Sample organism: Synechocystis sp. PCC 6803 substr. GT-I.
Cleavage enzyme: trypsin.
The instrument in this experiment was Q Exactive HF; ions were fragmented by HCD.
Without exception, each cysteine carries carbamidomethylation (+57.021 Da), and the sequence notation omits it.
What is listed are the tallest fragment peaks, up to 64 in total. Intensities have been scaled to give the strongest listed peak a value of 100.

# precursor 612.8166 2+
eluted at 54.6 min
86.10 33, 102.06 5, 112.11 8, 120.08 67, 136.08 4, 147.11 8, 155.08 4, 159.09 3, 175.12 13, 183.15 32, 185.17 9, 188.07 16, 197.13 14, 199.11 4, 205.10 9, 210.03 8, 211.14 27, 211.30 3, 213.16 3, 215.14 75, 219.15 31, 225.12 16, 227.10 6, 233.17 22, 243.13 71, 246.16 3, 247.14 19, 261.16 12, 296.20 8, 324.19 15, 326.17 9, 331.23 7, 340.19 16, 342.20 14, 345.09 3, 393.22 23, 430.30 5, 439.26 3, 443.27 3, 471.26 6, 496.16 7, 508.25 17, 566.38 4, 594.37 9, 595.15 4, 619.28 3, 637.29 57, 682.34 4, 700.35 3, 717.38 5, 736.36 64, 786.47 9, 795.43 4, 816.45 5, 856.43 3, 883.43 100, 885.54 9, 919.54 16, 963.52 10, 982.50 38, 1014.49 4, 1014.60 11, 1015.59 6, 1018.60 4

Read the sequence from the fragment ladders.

Precursor record: m/z 612.8166 | charge 2+ | neutral mass 1223.619 Da.

Series: y; read from: C-terminus; start: water plus a proton (19.018):
y1 175.12: +156.10 = R
y2 246.16: +71.04 = A
y3 393.22: +147.06 = F
y4 508.25: +115.03 = D
y5 637.29: +129.04 = E
y6 736.36: +99.07 = V
y7 883.43: +147.07 = F
y8 982.50: +99.07 = V
MH+ minus the last y ion: 242.13 = a mass that would fit E + L/I, or K + N

From a start of one proton (1.007), the b ions read from the N-terminal end:
b2 243.13: +242.12 = a mass that would fit E + L/I, or K + N
b3 342.20: +99.07 = V
b(n) 717.38: +375.18 = a stretch of undetermined residues

From these steps alone: <242.12>VFVEDFAR.

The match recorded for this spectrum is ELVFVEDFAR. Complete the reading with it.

242.12 = EL (calculated 242.127)
Whole peptide: calculated 1223.619 Da, measured 1223.619.

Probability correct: 0.99
Identified fragments:
  86.10 Imm-L/I
  102.06 a1
  120.08 Imm-F
  175.12 y1
  185.17 int(LV-CO)
  213.16 int(LV)
  215.14 a2
  219.15 int(VF-CO)
  225.12 b2-H2O
  243.13 b2
  246.16 y2
  247.14 int(VF)
  324.19 b3-H2O
  342.20 b3
  393.22 y3
  471.26 b4-H2O
  508.25 y4
  619.28 y5-H2O
  637.29 y5
  717.38 b6
  736.36 y6
  883.43 y7
  982.50 y8